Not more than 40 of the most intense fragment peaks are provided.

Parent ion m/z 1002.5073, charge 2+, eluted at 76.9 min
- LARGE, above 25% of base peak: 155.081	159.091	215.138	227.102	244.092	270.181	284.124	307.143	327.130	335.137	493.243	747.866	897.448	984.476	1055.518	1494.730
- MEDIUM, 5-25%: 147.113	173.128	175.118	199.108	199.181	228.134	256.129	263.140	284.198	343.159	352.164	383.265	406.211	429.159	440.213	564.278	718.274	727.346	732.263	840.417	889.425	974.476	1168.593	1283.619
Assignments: 147.11 y1+, 155.08 int. GP, 199.11 int. PE-CO, 199.18 a2+, 227.10 int. PE, 284.12 int. GPE, 284.20 b3+, 307.14 y2+, 327.13 int. PND, 343.16 int. NDL, 406.21 y3+, 440.21 int. PNDL, 493.24 y4+, 564.28 y5+, 727.35 y6+, 747.87 y14++, 840.42 y7+, 889.43 y17++, 897.45 y8+, 984.48 y9+, 1055.52 y10+, 1168.59 y11+, 1283.62 y12+, 1494.73 y14+
Putative peptide: LLGPEPNDLASGLYASVC[Carbamidomethyl]K
Match confidence: near certain
Mods: carbamidomethylation on C18; Chemical formula: C88H142N22O29S; Calculated mass: 2003.0034 Da; Precursor error: -1.7 ppm; Intensity explained: 71%; Cleavages seen: 15 of 18; Protein's organism: Homo sapiens; Order not shown by the fragments: P4-E5, P6-N7

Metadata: Sample origin: Homo sapiens. Conditions of this sample: clinical group: rheumatoid arthritis; material: CD14+ monocytes; treatment: tocilizumab; time: 4 months; method: LC-MS/MS Q Exactive. Fragmentation technique: HCD.